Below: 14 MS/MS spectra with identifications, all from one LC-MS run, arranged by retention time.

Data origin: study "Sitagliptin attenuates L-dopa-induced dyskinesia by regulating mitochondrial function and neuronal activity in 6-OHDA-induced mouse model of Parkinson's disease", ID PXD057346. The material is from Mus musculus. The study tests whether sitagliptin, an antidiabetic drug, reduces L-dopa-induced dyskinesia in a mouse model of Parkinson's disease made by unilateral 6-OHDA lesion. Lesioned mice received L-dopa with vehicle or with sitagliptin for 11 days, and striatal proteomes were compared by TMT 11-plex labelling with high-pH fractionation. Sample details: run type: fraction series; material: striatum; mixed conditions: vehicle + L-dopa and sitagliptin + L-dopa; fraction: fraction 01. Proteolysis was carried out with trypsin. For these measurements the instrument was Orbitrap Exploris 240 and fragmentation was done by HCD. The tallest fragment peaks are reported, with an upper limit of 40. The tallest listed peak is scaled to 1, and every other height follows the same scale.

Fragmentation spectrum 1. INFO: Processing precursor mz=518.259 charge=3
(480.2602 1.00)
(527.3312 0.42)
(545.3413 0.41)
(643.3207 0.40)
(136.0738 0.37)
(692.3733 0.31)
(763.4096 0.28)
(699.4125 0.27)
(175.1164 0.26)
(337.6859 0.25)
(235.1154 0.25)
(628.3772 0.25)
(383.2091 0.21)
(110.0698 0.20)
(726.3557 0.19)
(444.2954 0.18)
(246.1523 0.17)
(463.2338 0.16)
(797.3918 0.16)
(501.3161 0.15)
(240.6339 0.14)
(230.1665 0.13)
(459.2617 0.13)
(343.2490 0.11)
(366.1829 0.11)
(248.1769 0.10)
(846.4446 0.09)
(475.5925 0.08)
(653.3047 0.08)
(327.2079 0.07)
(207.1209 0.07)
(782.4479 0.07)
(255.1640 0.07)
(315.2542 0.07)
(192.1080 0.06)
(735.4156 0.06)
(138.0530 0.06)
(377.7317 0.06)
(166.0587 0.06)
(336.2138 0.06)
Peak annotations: y_1 +R (175.1164), y_2 +A (246.1523), y_3 +H (383.2091), y_3++ (192.1080), y_4 +P (480.2602), y_4++ (240.6339), y_5 +Y (643.3207), b_1 +[+229.1629]-L (343.2490), b_2 +T (444.2954), b_3 +T (545.3413), b_4 +M[+15.9949] (692.3733), b_5 +A (763.4096), y_3-NH3 (366.1829), y_4-NH3 (463.2338), y_6-CH4SO (726.3557), y_7-CH4SO (797.3918), b_3-H2O (527.3312), b_4-CH4SO (628.3772), b_5-CH4SO (699.4125), b_6-CH4SO (846.4446), a_1 (315.2542), a_5 (735.4156), int. PH-CO (207.1209), int. PH (235.1154), imm. H (110.0698), imm. Y (136.0738), intact tag (230.1665)
Candidate peptides:
#1 [+229.1629]-LTTM[+15.9949]AM[+15.9949]YPHAR: confident
Chemical formula: C64[13C]4H110N17[15N]O19S2
Bonds covered: 10 of 10
Protein: Isoform 3 of Mitochondrial Rho GTPase 1 (Rhot1, Q8BG51-3)

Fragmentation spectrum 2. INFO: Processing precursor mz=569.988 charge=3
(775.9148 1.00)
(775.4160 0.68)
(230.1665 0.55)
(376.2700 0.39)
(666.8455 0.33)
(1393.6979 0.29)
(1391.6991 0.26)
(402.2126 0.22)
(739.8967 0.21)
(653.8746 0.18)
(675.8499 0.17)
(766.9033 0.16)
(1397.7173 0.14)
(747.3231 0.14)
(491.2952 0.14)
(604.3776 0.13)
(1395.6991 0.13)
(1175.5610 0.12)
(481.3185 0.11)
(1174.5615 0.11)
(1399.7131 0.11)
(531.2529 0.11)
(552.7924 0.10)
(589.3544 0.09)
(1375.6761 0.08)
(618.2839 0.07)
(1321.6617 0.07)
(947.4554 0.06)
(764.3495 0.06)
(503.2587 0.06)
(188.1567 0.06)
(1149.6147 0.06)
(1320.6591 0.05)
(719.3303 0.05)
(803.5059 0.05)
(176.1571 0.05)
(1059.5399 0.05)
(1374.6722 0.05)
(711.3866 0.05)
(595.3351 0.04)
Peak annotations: y_1 +K[+229.1629] (376.2700), y_2 +D (491.2952), y_3 +L (604.3776), y_4++ +K[+229.1629] (481.3185), y_6++ +SE (589.3544), y_7++ +E (653.8746), y_8++ +D (711.3866), b_2 +[+229.1629]-GD (402.2126), b_3 +E (531.2529), b_4 +S (618.2839), b_5 +E (747.3231), b_6++ +K[+229.1629] (552.7924), b_8++ +LD (666.8455), a_3 (503.2587), a_5 (719.3303), intact tag (230.1665)
Candidate peptides:
#1 [+229.1629]-GDESEK[+229.1629]LDK[+229.1629]: confident
Chemical formula: C65[13C]12H129N14[15N]3O25
Bonds covered: 8 of 8
Protein: Arf-GAP with coiled-coil, ANK repeat and PH domain-containing protein 2 (Acap2, Q6ZQK5)

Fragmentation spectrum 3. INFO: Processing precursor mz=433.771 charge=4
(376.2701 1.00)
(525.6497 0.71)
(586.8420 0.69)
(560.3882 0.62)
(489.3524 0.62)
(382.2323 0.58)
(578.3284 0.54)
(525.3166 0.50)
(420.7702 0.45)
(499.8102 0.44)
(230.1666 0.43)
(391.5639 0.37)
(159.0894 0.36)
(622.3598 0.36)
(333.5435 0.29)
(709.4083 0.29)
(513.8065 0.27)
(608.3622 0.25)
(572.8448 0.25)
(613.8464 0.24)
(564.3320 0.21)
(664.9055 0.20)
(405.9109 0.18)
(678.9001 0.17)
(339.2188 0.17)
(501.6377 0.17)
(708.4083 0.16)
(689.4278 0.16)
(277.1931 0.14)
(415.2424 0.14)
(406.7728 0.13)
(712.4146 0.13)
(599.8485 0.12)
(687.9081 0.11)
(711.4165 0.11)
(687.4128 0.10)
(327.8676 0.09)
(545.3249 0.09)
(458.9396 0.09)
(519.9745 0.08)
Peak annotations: y_1 +K[+229.1629] (376.2701), y_2 +L (489.3524), y_3 +A (560.3882), y_4 +E (689.4278), b_5++ (586.8420), b_5+++ (391.5639), b_6++ +A (622.3598), b_6+++ (415.2424), b_7++ +L (678.9001), b_3-NH3++ (420.7702), b_4-NH3++ (513.8065), b_5-NH3++ (578.3284), b_6-NH3++ (613.8464), imm. W (159.0894), intact tag (230.1666)
Candidate peptides:
#1 [+229.1629]-K[+229.1629]RNWEALK[+229.1629]: confident
Chemical formula: C71[13C]12H137N18[15N]3O18
Bonds covered: 4 of 7
Protein: Pre-mRNA-processing factor 40 homolog A (Prpf40a, Q9R1C7)

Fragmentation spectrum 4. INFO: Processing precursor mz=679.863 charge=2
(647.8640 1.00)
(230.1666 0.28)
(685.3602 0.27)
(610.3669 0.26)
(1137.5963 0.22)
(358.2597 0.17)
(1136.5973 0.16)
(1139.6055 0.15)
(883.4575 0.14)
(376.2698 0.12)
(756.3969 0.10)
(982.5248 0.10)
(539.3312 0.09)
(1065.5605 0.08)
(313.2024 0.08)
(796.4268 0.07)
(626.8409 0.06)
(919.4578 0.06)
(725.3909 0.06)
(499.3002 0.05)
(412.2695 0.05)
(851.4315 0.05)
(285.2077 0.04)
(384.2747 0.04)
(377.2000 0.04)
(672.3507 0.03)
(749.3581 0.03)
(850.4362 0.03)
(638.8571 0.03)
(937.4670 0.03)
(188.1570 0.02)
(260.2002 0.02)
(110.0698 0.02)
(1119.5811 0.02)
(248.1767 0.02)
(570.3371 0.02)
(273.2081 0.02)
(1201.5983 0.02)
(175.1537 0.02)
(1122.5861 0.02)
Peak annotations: y_1 +K[+229.1629] (376.2698), y_2 +Y (539.3312), y_3 +A (610.3669), y_4 +D (725.3909), y_5 +A (796.4268), y_6 +S (883.4575), y_7 +V (982.5248), b_1 +[+229.1629]-M[+15.9949] (377.2000), b_5 (749.3581), y_1-H2O (358.2597), b_2-CH4SO (412.2695), b_3-CH4SO (499.3002), b_4-CH4SO (570.3371), b_5-CH4SO (685.3602), b_6-CH4SO (756.3969), b_7-CH4SO (919.4578), precursor-CH4SO++ (647.8640), intact tag (230.1666)
Candidate peptides:
#1 [+229.1629]-M[+15.9949]VSADAYK[+229.1629]: confident
Chemical formula: C54[13C]8H101N11[15N]2O18S
Bonds covered: 7 of 7
Protein: 2',3'-cyclic-nucleotide 3'-phosphodiesterase (Cnp, P16330)

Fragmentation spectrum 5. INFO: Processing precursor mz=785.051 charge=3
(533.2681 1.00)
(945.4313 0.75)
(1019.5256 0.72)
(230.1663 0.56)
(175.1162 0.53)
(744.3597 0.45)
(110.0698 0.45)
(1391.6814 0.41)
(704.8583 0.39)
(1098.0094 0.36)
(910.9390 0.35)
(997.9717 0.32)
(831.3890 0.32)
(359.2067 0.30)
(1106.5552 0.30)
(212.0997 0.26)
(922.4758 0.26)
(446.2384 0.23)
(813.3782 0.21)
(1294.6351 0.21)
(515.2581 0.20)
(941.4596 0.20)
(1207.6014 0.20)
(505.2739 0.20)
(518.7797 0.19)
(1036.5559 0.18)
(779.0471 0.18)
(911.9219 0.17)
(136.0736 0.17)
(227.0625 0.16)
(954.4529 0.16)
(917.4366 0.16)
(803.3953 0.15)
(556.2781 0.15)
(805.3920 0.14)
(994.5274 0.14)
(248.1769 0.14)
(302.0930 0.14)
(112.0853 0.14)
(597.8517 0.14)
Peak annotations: y_1 +R (175.1162), y_4 +FFS (556.2781), y_9 (1036.5559), y_9++ (518.7797), y_13++ (704.8583), y_15++ +SN (805.3920), y_17++ +PN (910.9390), y_18++ +S (954.4529), y_19++ +S (997.9717), b_1 +[+229.1629]-E (359.2067), b_2 +S (446.2384), b_3 +S (533.2681), b_5 +PN (744.3597), b_6 +S (831.3890), b_7 +N (945.4313), y_8-NH3 (922.4758), y_9-NH3 (1019.5256), y_10-NH3 (1106.5552), y_11-NH3 (1207.6014), y_12-NH3 (1294.6351), y_13-NH3 (1391.6814), b_3-H2O (515.2581), b_6-H2O (813.3782), a_3 (505.2739), a_6 (803.3953), a_7 (917.4366), precursor-H2O+++ (779.0471), int. PN (212.0997), imm. R-NH3 (112.0853), intact tag (230.1663)
Candidate peptides:
#1 [+229.1629]-ESSPNSNPSTSPGGIRFFSR: probable
Chemical formula: C98[13C]4H158N29[15N]O34
Bonds covered: 9 of 19
Protein: 5'-AMP-activated protein kinase subunit gamma-2 (Prkag2, Q91WG5)

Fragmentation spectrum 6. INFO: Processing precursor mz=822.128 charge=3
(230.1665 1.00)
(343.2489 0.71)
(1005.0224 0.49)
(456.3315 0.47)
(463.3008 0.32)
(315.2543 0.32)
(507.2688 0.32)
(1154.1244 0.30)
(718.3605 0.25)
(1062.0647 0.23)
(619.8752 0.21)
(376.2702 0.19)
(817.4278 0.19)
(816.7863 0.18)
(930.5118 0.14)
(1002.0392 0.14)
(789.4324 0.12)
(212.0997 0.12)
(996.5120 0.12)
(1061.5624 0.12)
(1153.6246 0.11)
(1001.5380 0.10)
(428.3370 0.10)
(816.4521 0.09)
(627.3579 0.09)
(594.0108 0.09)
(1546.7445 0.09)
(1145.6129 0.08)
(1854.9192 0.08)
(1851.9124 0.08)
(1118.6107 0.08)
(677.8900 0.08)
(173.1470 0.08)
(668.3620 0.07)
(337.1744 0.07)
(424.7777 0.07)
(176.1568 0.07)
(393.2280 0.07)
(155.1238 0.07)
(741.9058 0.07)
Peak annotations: y_1 +K[+229.1629] (376.2702), y_2 +S (463.3008), y_6++ (619.8752), y_8++ +ED (741.9058), y_13++ (1005.0224), y_14++ +I (1061.5624), b_1 +[+229.1629]-I (343.2489), b_2 +I (456.3315), b_13++ (1001.5380), y_13-NH3++ (996.5120), a_1 (315.2543), a_2 (428.3370), precursor-NH3+++ (816.4521), intact tag (230.1665), precursor-NH3+++ 13C (816.7863), b_13++ 13C (1002.0392), y_14++ 13C (1062.0647)
Candidate peptides:
#1 [+229.1629]-IIPATQEEDRFK[+229.1629]DSK[+229.1629]: probable
Chemical formula: C101[13C]12H185N24[15N]3O33
Bonds covered: 6 of 14
Protein: MAGUK p55 subfamily member 3 (Mpp3, O88910)

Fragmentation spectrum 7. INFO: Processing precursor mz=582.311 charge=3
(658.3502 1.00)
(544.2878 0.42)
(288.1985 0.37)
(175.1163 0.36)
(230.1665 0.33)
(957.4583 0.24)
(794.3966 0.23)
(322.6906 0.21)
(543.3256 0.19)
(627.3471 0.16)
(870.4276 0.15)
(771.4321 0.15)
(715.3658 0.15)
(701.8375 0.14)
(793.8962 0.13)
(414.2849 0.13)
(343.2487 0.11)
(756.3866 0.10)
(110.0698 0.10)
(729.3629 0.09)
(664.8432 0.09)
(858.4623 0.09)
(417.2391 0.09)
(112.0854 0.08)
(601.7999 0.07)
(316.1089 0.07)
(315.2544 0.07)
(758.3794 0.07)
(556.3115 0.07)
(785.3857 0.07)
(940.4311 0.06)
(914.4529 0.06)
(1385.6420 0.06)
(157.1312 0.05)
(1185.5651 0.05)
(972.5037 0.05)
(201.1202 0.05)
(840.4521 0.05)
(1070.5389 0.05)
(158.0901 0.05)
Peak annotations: y_1 +R (175.1163), y_2 +L (288.1985), y_3 +E (417.2391), y_5++ +AR (322.6906), y_9++ (544.2878), y_10++ +D (601.7999), y_12++ +AE (701.8375), b_1 +[+229.1629]-L (343.2487), b_2 +A (414.2849), b_3 +E (543.3256), b_4 +D (658.3502), b_5 +L (771.4321), b_6 +S (858.4623), b_7 +N (972.5037), b_10++ +EAR (664.8432), b_11++ +E (729.3629), y_1-NH3 (158.0901), y_4-NH3 (556.3115), y_5-NH3 (627.3471), y_6-NH3 (756.3866), y_7-NH3 (870.4276), y_8-NH3 (957.4583), y_9-NH3 (1070.5389), y_10-NH3 (1185.5651), y_12-NH3 (1385.6420), b_6-H2O (840.4521), a_1 (315.2544), int. LS (201.1202), int. AED (316.1089), imm. R-NH3 (112.0854), intact tag (230.1665)
Candidate peptides:
#1 [+229.1629]-LAEDLSNEARELR: confident
Chemical formula: C70[13C]4H126N21[15N]O26
Bonds covered: 11 of 12
Protein: Magnesium transporter MRS2 homolog, mitochondrial (Mrs2, Q5NCE8)

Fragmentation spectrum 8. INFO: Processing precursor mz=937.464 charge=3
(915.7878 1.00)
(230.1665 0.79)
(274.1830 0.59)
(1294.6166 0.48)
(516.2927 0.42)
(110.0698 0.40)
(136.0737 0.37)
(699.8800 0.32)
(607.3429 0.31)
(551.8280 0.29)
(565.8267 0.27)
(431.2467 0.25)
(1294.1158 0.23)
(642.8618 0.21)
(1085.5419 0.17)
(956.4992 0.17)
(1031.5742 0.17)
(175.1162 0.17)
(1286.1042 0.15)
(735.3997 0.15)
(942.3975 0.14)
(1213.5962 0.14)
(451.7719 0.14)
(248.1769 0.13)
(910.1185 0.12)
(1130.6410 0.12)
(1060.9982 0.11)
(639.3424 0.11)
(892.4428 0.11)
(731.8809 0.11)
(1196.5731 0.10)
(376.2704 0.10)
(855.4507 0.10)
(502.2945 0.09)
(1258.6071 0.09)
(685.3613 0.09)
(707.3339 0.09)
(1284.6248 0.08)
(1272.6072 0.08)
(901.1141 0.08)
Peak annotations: y_1 +R (175.1162), y_2 +V (274.1830), b_3++ +[+229.1629]-K[+229.1629]WE (451.7719), b_4 +E (1031.5742), b_4++ (516.2927), b_5 +V (1130.6410), b_5++ (565.8267), b_6++ +M[+15.9949] (639.3424), b_8++ +AN (731.8809), y_8-CH4SO (855.4507), y_9-CH4SO (956.4992), y_10-CH4SO (1085.5419), y_11-CH4SO (1213.5962), intact tag (230.1665)
Candidate peptides:
#1 [+229.1629]-K[+229.1629]WEEVM[+15.9949]ANAQETGNLVM[+15.9949]DVR: probable
Chemical formula: C114[13C]8H198N30[15N]2O39S2
Bonds covered: 7 of 19
Protein: LIM domain only 7 (Lmo7, A0AAQ4VMW3)

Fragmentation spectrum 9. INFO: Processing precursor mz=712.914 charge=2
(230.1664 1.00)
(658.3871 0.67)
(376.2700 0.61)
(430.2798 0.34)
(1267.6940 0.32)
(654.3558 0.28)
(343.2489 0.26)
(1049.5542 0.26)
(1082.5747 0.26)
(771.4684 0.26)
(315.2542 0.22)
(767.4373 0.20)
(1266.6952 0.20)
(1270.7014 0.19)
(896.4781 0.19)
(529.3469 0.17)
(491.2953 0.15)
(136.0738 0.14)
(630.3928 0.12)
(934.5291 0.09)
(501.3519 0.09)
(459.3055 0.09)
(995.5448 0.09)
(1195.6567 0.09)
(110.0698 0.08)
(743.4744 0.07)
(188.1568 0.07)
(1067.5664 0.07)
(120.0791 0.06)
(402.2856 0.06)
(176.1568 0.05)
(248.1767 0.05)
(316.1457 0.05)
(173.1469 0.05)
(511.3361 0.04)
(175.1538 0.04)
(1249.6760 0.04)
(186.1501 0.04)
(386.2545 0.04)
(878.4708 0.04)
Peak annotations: y_1 +K[+229.1629] (376.2700), y_2 +D (491.2953), y_3 +Y (654.3558), y_4 +I (767.4373), y_5 +E (896.4781), y_6 +V (995.5448), y_7 +S (1082.5747), b_1 +[+229.1629]-L (343.2489), b_2 +S (430.2798), b_3 +V (529.3469), b_4 +E (658.3871), b_5 +I (771.4684), b_6 +Y (934.5291), b_7 +D (1049.5542), y_5-H2O (878.4708), b_3-H2O (511.3361), a_1 (315.2542), a_2 (402.2856), a_3 (501.3519), a_4 (630.3928), a_5 (743.4744), int. SVE (316.1457), imm. Y (136.0738), intact tag (230.1664)
Candidate peptides:
#1 [+229.1629]-LSVEIYDK[+229.1629]: confident
Chemical formula: C60[13C]8H111N11[15N]2O19
Bonds covered: 7 of 7
Protein: Potassium channel subfamily K member 2 (Kcnk2, P97438)

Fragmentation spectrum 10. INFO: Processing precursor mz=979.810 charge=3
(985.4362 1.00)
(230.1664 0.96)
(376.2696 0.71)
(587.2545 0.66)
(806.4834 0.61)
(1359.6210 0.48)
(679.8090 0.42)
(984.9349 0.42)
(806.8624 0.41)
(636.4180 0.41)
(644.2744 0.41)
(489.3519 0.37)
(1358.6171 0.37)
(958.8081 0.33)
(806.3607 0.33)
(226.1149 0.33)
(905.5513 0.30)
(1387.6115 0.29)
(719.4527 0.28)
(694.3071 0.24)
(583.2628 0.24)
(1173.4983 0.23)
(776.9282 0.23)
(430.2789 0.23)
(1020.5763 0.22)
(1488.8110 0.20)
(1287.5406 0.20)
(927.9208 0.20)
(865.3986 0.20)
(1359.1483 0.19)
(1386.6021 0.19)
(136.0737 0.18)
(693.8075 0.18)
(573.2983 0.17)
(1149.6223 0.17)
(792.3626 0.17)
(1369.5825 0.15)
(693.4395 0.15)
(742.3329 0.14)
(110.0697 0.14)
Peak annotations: y_1 +K[+229.1629] (376.2696), y_2 +L (489.3519), y_3 +F (636.4180), b_7 (1173.4983), b_7++ (587.2545), b_8 +N (1287.5406), b_8++ (644.2744), b_9 +V (1386.6021), b_9++ (693.8075), b_10++ +P (742.3329), b_11++ +Q (806.3607), b_14++ +LED (984.9349), y_4-CH4SO (719.4527), y_5-CH4SO (806.4834), y_6-CH4SO (905.5513), y_7-CH4SO (1020.5763), y_8-CH4SO (1149.6223), b_9-NH3 (1369.5825), a_9 (1358.6171), int. PQLED (583.2628), imm. Y (136.0737), intact tag (230.1664), b_9++ 13C (694.3071), b_11++ 13C (806.8624), a_9 13C (1359.6210), b_9 13C (1387.6115)
Candidate peptides:
#1 [+229.1629]-YC[+57.0215]GYREDNVPQLEDVSM[+15.9949]FLK[+229.1629]: probable
Chemical formula: C124[13C]8H203N29[15N]2O40S2
Bonds covered: 9 of 19
Protein: Tryptophan 5-hydroxylase 2 (Tph2, Q8CGV2)

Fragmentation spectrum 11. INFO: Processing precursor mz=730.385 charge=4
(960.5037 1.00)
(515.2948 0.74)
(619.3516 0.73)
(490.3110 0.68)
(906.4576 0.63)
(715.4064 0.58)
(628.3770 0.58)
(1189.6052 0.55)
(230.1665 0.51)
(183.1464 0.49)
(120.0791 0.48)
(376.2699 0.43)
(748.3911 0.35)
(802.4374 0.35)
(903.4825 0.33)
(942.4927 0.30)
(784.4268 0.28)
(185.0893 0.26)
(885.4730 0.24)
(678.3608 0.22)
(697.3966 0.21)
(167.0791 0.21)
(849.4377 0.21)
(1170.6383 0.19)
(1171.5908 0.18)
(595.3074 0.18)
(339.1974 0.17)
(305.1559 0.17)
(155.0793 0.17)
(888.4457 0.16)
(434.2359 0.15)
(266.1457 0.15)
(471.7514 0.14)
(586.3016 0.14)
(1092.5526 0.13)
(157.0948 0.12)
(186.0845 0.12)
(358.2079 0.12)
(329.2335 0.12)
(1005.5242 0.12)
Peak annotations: y_1 +K[+229.1629] (376.2699), y_2 +N (490.3110), y_3 +E (619.3516), y_4 +E (748.3911), y_5 +T (849.4377), y_6 +G (906.4576), y_7 +V (1005.5242), y_8 +S (1092.5526), y_9 +P (1189.6052), y_9++ (595.3074), b_1 +[+229.1629]-V (329.2335), b_3 +AD (515.2948), b_4 +L (628.3770), b_5 +S (715.4064), b_6 +S (802.4374), b_7 +T (903.4825), b_8 +G (960.5037), b_10 +PI (1170.6383), y_6-H2O (888.4457), y_9-H2O (1171.5908), y_9-H2O++ (586.3016), b_5-H2O (697.3966), b_6-H2O (784.4268), b_7-H2O (885.4730), b_8-H2O (942.4927), int. GP (155.0793), int. VG (157.0948), int. PS-H2O (167.0791), int. PS (185.0893), int. QG (186.0845), int. PIQ (339.1974), imm. F (120.0791), intact tag (230.1665)
Candidate peptides:
#1 [+229.1629]-VADLSSTGPIQGAGFVPSVGTEENK[+229.1629]: confident
Chemical formula: C122[13C]8H210N30[15N]2O43
Bonds covered: 17 of 24
Protein: Microtubule-associated protein (Map4, A0A0G2JFH2)

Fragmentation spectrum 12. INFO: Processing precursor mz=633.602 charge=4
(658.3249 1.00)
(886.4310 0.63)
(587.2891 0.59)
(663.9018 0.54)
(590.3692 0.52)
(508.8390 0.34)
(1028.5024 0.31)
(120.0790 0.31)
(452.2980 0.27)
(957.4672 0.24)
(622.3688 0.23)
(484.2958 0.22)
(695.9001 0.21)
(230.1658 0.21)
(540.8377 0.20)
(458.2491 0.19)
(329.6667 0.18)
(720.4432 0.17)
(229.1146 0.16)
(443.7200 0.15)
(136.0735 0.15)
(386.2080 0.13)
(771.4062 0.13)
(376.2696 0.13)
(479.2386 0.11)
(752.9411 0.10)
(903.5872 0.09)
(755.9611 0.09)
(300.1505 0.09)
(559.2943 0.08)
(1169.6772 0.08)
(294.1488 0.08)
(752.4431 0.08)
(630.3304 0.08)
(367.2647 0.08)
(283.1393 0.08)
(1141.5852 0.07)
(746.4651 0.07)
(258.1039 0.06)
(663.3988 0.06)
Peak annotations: y_1 +K[+229.1629] (376.2696), y_2++ +K[+229.1629] (367.2647), y_4++ +SM[+15.9949] (484.2958), y_5++ +L (540.8377), y_6++ +Y (622.3688), y_7++ +F (695.9001), y_8++ +L (752.4431), b_2 +[+229.1629]-NN (458.2491), b_3 +E (587.2891), b_4 +A (658.3249), b_5 +L (771.4062), b_6 +D (886.4310), b_7 +A (957.4672), b_8 +A (1028.5024), b_9 +L (1141.5852), y_4-CH4SO (903.5872), y_4-CH4SO++ (452.2980), y_5-CH4SO++ (508.8390), y_6-CH4SO++ (590.3692), y_7-CH4SO++ (663.9018), y_8-CH4SO++ (720.4432), a_3 (559.2943), a_4 (630.3304), int. LD (229.1146), int. DAA (258.1039), int. ALD (300.1505), imm. F (120.0790), imm. Y (136.0735), intact tag (230.1658), y_8++ 13C (752.9411)
Candidate peptides:
#1 [+229.1629]-NNEALDAALFYLSM[+15.9949]K[+229.1629]K[+229.1629]: confident
Chemical formula: C106[13C]12H190N23[15N]3O32S
Bonds covered: 13 of 15
Protein: DmX-like protein 2 (Dmxl2, Q8BPN8)

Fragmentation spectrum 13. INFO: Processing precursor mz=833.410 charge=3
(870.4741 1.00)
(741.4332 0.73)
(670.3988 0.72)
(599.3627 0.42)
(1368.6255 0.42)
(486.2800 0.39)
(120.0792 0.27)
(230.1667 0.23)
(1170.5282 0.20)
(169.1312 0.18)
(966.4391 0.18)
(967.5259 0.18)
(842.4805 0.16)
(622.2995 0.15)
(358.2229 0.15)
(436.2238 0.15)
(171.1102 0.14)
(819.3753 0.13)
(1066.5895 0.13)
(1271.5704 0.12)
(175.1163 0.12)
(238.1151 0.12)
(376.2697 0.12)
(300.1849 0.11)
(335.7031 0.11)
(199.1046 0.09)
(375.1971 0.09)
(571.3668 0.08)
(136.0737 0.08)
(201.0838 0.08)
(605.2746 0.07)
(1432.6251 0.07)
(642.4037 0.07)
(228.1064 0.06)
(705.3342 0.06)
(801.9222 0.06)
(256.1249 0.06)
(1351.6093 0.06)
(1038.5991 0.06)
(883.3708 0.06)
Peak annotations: y_1 +R (175.1163), y_4 +GFG (436.2238), y_5 +W (622.2995), y_7 +NM[+15.9949] (883.3708), y_12 (1432.6251), b_1 +[+229.1629]-Q (358.2229), b_2 +Q (486.2800), b_3 +L (599.3627), b_4 +A (670.3988), b_5 +A (741.4332), b_6 +E (870.4741), b_7 +P (967.5259), b_8 +V (1066.5895), y_5-NH3 (605.2746), y_6-CH4SO (705.3342), y_7-CH4SO (819.3753), y_8-CH4SO (966.4391), y_10-CH4SO (1170.5282), y_11-CH4SO (1271.5704), y_12-CH4SO (1368.6255), a_3 (571.3668), a_4 (642.4037), a_6 (842.4805), a_8 (1038.5991), int. PT-CO (171.1102), int. PT (199.1046), int. AE (201.0838), int. PTG-H2O (238.1151), int. PTG (256.1249), imm. F (120.0792), intact tag (230.1667)
Candidate peptides:
#1 [+229.1629]-QQLAAEPVPTGFFNM[+15.9949]WGFGR: confident
Chemical formula: C113[13C]4H169N28[15N]O30S
Bonds covered: 12 of 19
Protein: WD repeat-containing protein 41 (Wdr41, Q3UDP0)

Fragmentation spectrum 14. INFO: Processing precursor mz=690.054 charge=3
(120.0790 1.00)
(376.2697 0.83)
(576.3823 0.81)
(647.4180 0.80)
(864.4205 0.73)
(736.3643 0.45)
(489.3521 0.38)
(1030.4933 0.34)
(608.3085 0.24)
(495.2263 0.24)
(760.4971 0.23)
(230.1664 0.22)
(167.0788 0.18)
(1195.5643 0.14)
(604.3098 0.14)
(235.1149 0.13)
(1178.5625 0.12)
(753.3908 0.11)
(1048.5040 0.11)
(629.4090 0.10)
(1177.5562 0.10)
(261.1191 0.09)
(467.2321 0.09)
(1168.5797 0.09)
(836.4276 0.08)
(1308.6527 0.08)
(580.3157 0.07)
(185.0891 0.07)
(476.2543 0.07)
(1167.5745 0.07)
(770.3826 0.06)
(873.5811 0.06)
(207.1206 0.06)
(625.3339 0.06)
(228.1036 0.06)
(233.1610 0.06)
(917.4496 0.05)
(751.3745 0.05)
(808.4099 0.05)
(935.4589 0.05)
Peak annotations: y_1 +K[+229.1629] (376.2697), y_2 +L (489.3521), y_3 +S (576.3823), y_4 +A (647.4180), y_5 +L (760.4971), y_6 +L (873.5811), b_2 +[+42.0106]-AF (261.1191), b_4 +PH (495.2263), b_5 +L (608.3085), b_6 +Q (736.3643), b_7 +Q (864.4205), b_9 +PS (1048.5040), b_10 +F (1195.5643), b_11 +L (1308.6527), y_4-H2O (629.4090), b_9-H2O (1030.4933), b_10-H2O (1177.5562), a_4 (467.2321), a_5 (580.3157), a_7 (836.4276), a_10 (1167.5745), int. PS-H2O (167.0788), int. PS (185.0891), int. PH-CO (207.1206), int. PH (235.1149), int. PHLQ (476.2543), int. PHLQQ (604.3098), imm. F (120.0790), intact tag (230.1664), a_10 13C (1168.5797), b_10-H2O 13C (1178.5625)
Candidate peptides:
#1 [+42.0106]-AFPHLQQPSFLLASLK[+229.1629]: confident
Chemical formula: C96[13C]4H155N22[15N]O24
Bonds covered: 12 of 15
Protein: Sphingomyelin phosphodiesterase 4 (Smpd4, Q6ZPR5)